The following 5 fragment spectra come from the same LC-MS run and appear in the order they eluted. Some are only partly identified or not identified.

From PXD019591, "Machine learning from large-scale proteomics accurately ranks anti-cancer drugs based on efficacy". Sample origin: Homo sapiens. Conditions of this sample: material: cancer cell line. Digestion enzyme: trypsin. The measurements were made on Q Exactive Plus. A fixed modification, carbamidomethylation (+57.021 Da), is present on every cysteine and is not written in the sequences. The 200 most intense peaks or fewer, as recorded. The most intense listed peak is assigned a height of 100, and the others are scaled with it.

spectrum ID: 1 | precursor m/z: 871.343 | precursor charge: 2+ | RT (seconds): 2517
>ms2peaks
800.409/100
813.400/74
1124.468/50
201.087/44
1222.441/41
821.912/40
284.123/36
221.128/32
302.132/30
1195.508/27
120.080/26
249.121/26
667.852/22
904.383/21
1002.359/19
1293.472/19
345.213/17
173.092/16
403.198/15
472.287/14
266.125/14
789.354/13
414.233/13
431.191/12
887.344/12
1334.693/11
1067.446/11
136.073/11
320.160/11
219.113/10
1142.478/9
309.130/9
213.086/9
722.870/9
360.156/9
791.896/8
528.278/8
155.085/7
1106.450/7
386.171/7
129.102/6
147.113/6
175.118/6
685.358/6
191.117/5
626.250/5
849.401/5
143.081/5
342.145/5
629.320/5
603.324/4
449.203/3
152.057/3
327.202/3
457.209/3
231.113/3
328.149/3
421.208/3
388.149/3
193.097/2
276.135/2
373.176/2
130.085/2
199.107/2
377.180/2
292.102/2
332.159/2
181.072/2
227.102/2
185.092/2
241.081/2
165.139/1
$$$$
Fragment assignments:
m/z 120.080: imm(F)
m/z 129.102: y1-H2O
m/z 130.085: y1-NH3
m/z 136.073: imm(Y)
m/z 147.113: y1
m/z 173.092: a2
m/z 191.117: int(FA-CO)
m/z 199.107: int(PT)
m/z 201.087: b2
m/z 219.113: int(FA)
m/z 221.128: int(TF-CO)
m/z 231.113: int(TF-H2O)
m/z 249.121: int(TF)
m/z 276.135: int(FAG)
m/z 284.123: b3-H2O
m/z 302.132: b3
m/z 320.160: int(TFA)
m/z 327.202: y3-H2O
m/z 345.213: y3
m/z 377.180: int(TFAG)
m/z 414.233: y4-H3PO4
m/z 421.208: a4
m/z 431.191: b4-H2O
m/z 449.203: b4
m/z 528.278: y5-H3PO4
m/z 626.250: y5
m/z 629.320: y6-H3PO4
m/z 789.354: y7-H3PO4
m/z 904.383: y8-H3PO4
m/z 1002.359: y8
m/z 1067.446: y9-H3PO4
m/z 1124.468: y10-H3PO4
m/z 1195.508: y11-H3PO4
m/z 1222.441: y10
m/z 1293.472: y11
Leading candidate: AETFAGYDCTNS(ph)PTK 99%
Molecular formula: C70H105N18O30PS | Protein match: Rho guanine nucleotide exchange factor 18 (ARHGEF18, Q6ZSZ5) | Protein's organism: Homo sapiens

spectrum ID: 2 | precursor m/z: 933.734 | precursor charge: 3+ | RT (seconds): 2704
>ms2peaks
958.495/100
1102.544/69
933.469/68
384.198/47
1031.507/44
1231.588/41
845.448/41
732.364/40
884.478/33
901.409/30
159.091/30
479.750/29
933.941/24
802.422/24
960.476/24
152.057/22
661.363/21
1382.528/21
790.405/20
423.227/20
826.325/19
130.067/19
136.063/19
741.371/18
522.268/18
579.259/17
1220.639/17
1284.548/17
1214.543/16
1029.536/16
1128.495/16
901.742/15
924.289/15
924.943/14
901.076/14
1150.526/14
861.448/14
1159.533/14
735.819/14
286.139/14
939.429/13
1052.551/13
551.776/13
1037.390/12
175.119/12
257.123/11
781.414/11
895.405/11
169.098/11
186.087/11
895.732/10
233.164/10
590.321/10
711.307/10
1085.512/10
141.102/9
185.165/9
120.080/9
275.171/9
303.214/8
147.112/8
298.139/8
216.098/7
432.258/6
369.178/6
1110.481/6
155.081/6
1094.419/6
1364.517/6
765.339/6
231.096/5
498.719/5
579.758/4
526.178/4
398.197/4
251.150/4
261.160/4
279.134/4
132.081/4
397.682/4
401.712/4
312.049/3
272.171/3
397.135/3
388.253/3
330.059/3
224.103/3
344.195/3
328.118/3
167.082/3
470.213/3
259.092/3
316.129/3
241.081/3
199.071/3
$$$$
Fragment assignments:
m/z 147.112: y1
m/z 159.091: imm(W)
m/z 231.096: int(EE-CO)
m/z 241.081: int(EE-H2O)
m/z 259.092: int(EE)
m/z 286.139: int(DLG)
m/z 303.214: y2
m/z 316.129: int(WE)
m/z 384.198: b4-H3PO4
m/z 423.227: y7 2+
m/z 432.258: y3
m/z 470.213: b9-H3PO4 2+
m/z 498.719: b10-H3PO4 2+
m/z 551.776: y10 2+
m/z 711.307: b7-H3PO4
m/z 732.364: y6
m/z 735.819: b14-H3PO4 2+
m/z 826.325: b8-H3PO4
m/z 845.448: y7
m/z 901.076: parent-H3PO4 3+
m/z 901.409: parent-H3PO4 3+ 13C
m/z 901.742: parent-H3PO4 3+ 13C2
m/z 939.429: b9-H3PO4
m/z 960.476: y8
m/z 1031.507: y9
m/z 1037.390: b9
m/z 1085.512: y10-NH3
m/z 1094.419: b10
m/z 1102.544: y10
m/z 1150.526: y21-H2O 2+
m/z 1159.533: y21 2+
m/z 1214.543: y11-NH3
m/z 1231.588: y11
m/z 1284.548: b13-H3PO4
m/z 1364.517: b13-H2O
m/z 1382.528: b13
Leading candidate: RSAS(ph)PDDDLGSSNWEAADLGNEERK 85%; alternatively RS(ph)ASPDDDLGSSNWEAADLGNEERK 10%
The doubt is over which residue is modified.
Molecular formula: C110H172N35O49P | Protein match: Small acidic protein (SMAP, O00193) | Protein's organism: Homo sapiens

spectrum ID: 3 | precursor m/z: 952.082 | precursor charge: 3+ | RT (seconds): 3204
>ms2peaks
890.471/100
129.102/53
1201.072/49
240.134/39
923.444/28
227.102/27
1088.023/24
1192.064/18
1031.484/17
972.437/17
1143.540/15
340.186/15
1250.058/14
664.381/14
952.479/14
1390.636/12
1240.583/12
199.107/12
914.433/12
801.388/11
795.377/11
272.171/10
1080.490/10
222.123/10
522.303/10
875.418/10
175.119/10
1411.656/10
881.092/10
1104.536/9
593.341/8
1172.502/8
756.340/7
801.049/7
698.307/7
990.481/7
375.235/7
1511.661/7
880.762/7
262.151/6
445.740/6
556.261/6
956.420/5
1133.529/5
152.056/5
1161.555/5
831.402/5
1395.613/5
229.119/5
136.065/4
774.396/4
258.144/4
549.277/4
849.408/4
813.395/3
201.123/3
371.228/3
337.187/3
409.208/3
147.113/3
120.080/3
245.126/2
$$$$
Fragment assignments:
m/z 120.080: imm(F)
m/z 175.119: y1
m/z 199.107: int(PE-CO)
m/z 201.123: int(LS)
m/z 227.102: int(PE)
m/z 240.134: b2-H2O
m/z 245.126: y2-NH3
m/z 258.144: b2
m/z 262.151: y2
m/z 337.187: b3-H2O
m/z 340.186: int(PEL)
m/z 375.235: y3
m/z 445.740: y8 2+
m/z 522.303: y4
m/z 556.261: int(PELSE)
m/z 593.341: y5
m/z 664.381: y6
m/z 813.395: b7
m/z 890.471: y8
m/z 972.437: y18-H3PO4 2+
m/z 1161.555: y11-H3PO4
m/z 1172.502: y10
m/z 1250.058: y23-H3PO4 2+
Leading candidate: EKPELSEPS(ph)HLNGPSS(ph)DPEAAFLSR 60%; alternatively EKPELSEPSHLNGPS(ph)S(ph)DPEAAFLSR 25%; alternatively EKPELSEPS(ph)HLNGPS(ph)SDPEAAFLSR 15%
The doubt is over which residue is modified.
Protein match: Serine/threonine-protein kinase WNK1 (WNK1, Q9H4A3) | Protein's organism: Homo sapiens

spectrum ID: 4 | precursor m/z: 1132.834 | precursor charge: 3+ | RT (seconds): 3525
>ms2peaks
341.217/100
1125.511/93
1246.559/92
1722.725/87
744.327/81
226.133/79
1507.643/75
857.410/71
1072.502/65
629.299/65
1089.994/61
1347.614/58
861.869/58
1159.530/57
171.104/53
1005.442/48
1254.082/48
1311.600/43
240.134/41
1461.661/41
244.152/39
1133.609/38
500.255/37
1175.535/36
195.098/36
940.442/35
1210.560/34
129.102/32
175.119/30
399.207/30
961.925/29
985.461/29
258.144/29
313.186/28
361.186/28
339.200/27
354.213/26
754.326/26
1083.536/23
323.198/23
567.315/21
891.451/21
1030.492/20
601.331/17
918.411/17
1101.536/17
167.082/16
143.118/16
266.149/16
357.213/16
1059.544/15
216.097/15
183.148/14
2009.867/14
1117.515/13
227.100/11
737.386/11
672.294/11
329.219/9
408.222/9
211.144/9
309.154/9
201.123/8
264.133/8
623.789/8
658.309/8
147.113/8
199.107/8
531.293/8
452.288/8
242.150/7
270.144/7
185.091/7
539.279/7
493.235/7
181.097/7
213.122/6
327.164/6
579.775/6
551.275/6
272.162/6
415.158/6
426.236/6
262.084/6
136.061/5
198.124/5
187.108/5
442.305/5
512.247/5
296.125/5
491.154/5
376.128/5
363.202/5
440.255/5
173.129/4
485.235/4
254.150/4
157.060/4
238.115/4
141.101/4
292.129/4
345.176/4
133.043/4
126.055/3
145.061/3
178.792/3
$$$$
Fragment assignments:
m/z 133.043: imm(C(cam))
m/z 143.118: a2
m/z 145.061: int(SG)
m/z 173.129: int(LS-CO)
m/z 175.119: y1
m/z 201.123: int(LS)
m/z 216.097: int(SQ)
m/z 240.134: int(SGI-H2O)
m/z 242.150: int(QL)
m/z 254.150: b3-H2O
m/z 258.144: int(SGI)
m/z 262.084: int(CT)
m/z 272.162: b3
m/z 345.176: int(GLSS)
m/z 376.128: int(SQC)
m/z 399.207: y3
m/z 493.235: y8 2+
m/z 500.255: y4
m/z 623.789: y11 2+
m/z 629.299: y5
m/z 744.327: y6
m/z 754.326: y13 2+
m/z 857.410: y7
m/z 861.869: y15 2+
m/z 918.411: y16 2+
m/z 961.925: y17 2+
m/z 985.461: y8
m/z 1005.442: y18 2+
m/z 1072.502: y9
m/z 1117.515: y21-NH3 2+
m/z 1159.530: y10
m/z 1246.559: y11
m/z 1347.614: y12
m/z 1507.643: y13
m/z 1722.725: y15
m/z 2009.867: y18
Leading candidate: IGTSTS(ph)FDSGIAGLSSISQCTSSSQLDETSHR 35%; alternatively IGTSTSFDS(ph)GIAGLSSISQCTSSSQLDETSHR 25%; alternatively IGTS(ph)TSFDSGIAGLSSISQCTSSSQLDETSHR 20%; alternatively IGTST(ph)SFDSGIAGLSSISQCTSSSQLDETSHR 15%
The doubt is over which residue is modified.
Protein match: Kinesin-like protein KIF20A (KIF20A, O95235) | Protein's organism: Homo sapiens

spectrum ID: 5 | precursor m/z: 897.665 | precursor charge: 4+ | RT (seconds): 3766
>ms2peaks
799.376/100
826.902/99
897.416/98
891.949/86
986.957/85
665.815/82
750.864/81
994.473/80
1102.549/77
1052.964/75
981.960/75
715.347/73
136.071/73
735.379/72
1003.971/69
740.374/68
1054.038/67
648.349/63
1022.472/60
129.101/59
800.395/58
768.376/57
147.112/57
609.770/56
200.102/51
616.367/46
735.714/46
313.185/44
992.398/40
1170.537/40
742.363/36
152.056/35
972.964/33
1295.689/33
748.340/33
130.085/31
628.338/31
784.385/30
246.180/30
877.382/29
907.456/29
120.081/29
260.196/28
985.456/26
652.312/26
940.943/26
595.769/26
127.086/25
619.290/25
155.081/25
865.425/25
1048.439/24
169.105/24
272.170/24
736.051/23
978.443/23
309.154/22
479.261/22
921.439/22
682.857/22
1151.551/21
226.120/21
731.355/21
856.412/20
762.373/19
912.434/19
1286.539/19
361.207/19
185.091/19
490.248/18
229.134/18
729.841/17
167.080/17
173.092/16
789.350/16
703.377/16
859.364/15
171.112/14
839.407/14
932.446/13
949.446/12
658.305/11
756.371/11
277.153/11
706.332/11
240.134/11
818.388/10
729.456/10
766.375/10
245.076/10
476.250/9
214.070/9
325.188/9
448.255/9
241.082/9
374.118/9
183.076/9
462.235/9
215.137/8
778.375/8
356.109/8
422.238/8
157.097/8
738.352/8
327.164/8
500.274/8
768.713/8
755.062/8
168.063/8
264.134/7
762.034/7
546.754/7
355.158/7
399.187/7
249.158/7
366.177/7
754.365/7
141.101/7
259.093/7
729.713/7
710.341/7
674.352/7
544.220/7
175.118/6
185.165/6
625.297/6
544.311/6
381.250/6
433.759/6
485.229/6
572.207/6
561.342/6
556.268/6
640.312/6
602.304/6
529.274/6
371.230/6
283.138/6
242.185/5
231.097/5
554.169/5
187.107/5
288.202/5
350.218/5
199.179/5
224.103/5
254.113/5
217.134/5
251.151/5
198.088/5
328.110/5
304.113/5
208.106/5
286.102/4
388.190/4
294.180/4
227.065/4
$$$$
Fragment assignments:
m/z 120.081: imm(F)
m/z 129.101: y1-H2O
m/z 130.085: y1-NH3
m/z 147.112: y1
m/z 185.091: b3-H2O 2+
m/z 240.134: b2-H2O
m/z 242.185: y2-H2O
m/z 260.196: y2
m/z 309.154: int(PPN)
m/z 325.188: int(PNL)
m/z 366.177: int(GPPN)
m/z 371.230: y3-H2O
m/z 422.238: int(PPNL)
m/z 433.759: y8 2+
m/z 479.261: int(PPNLG)
m/z 500.274: b4
m/z 529.274: int(PNLGF)
m/z 616.367: y6
m/z 628.338: b6
m/z 648.349: y13 2+
m/z 682.857: y14-H3PO4 2+
m/z 715.347: b7
m/z 729.456: y7
m/z 740.374: y15-H3PO4 2+
m/z 784.385: b8-H3PO4
m/z 789.350: y15 2+
m/z 891.949: y18-H3PO4 2+
m/z 907.456: b18-H3PO4 2+
m/z 912.434: y17 2+
m/z 932.446: y18-NH3 2+
m/z 940.943: y18 2+
m/z 1048.439: b10-H2O
m/z 1054.038: y21-H3PO4 2+
m/z 1102.549: y22-H3PO4 2+
m/z 1151.551: y22 2+
m/z 1286.539: b12
m/z 1295.689: y13
Leading candidate: KEELGASS(ph)PSYGPPNLGFVDS(ph)PSSGTHLGGLELK 55%; alternatively KEELGAS(ph)SPSYGPPNLGFVDS(ph)PSSGTHLGGLELK 30%
The doubt is over which residue is modified.
Protein match: Histone-lysine N-methyltransferase 2D (KMT2D, O14686) | Protein's organism: Homo sapiens